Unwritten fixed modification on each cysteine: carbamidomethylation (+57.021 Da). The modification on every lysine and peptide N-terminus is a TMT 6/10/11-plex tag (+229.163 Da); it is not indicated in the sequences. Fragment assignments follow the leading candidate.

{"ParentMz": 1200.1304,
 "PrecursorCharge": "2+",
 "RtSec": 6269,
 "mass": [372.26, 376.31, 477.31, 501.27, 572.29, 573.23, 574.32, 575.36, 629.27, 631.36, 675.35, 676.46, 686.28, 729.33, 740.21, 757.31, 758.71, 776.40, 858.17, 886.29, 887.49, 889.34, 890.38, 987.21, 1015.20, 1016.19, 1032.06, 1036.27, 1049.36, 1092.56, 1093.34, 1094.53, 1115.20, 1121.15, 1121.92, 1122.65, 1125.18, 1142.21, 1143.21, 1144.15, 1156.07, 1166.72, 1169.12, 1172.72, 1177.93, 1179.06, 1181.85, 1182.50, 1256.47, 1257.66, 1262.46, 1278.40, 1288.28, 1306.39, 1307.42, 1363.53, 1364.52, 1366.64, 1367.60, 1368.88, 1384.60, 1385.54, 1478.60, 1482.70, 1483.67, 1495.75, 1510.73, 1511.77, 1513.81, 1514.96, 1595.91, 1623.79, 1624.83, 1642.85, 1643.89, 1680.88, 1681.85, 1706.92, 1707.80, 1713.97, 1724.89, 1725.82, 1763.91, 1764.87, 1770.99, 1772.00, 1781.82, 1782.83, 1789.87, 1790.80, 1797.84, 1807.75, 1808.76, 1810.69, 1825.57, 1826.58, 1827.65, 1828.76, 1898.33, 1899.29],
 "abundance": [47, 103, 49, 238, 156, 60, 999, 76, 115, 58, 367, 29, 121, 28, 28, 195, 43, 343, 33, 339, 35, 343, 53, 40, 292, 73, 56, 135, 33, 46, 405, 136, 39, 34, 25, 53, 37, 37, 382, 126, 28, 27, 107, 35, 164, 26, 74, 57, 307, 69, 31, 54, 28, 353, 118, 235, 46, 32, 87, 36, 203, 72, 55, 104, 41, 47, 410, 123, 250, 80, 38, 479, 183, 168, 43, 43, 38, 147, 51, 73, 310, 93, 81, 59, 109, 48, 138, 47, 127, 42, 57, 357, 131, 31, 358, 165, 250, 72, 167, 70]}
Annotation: 376.31 [y1 +K], 477.31 [y2 +T], 574.32 [y3 +P], 675.35 [y4 +T], 776.40 [y5 +T], 889.34 [y6 +L], 1036.27 [y7 +F], 1093.34 [y8 +G], 1256.47 [y9 +Y], 1384.60 [y10 +Q], 1513.81 [y11 +E], 1642.85 [y12 +E], 1713.97 [y13 +A], 1770.99 [y14 +G], 1827.65 [y15 +G], 372.26 [b2 +AA], 501.27 [b3 +E], 572.29 [b4 +A], 629.27 [b5 +G], 686.28 [b6 +G], 757.31 [b7 +A], 886.29 [b8 +E], 1015.20 [b9 +E], 1143.21 [b10 +Q], 1306.39 [b11 +Y], 1363.53 [b12 +G], 1510.73 [b13 +F], 1623.79 [b14 +L], 1724.89 [b15 +T], 1825.57 [b16 +T], 1366.64 [y10-18], 1367.60 [y10-17], 1495.75 [y11-18], 1706.92 [b15-18], 1807.75 [b16-18], 729.33 [a7], 1482.70 [a13], 1797.84 [a16], 573.23 [b4+i], 575.36 [y3+i], 676.46 [y4+i], 890.38 [y6+i], 1016.19 [b9+i], 1094.53 [y8+i], 1144.15 [b10+i], 1257.66 [y9+i], 1307.42 [b11+i], 1364.52 [b12+i], 1385.54 [y10+i], 1511.77 [b13+i], 1514.96 [y11+i], 1624.83 [b14+i], 1643.89 [y12+i], 1725.82 [b15+i], 1772.00 [y14+i], 1826.58 [b16+i], 1828.76 [y15+i]
Proposed peptide: AAEAGGAEEQYGFLTTPTK
Posterior probability: 99%
Modifications: only the fixed ones
Chemical formula: C101[13C]8H169N23[15N]2O35
Calculated mass: 2398.2422 Da
Precursor error: +1.7 ppm
Share of listed intensity explained: 81%
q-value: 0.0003
Source protein: Microtubule-associated protein 1B (MAP1B, P46821)
Residues: 1052-1070
Measured neutral mass: 2398.246 Da

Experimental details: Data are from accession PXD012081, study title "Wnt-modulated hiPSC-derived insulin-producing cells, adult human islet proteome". The sample was prepared from Homo sapiens. Proteolytic enzyme: trypsin. Recorded with CID fragmentation (instrument: Orbitrap Fusion). Fragment masses are of low resolution, good to about 0.5 m/z.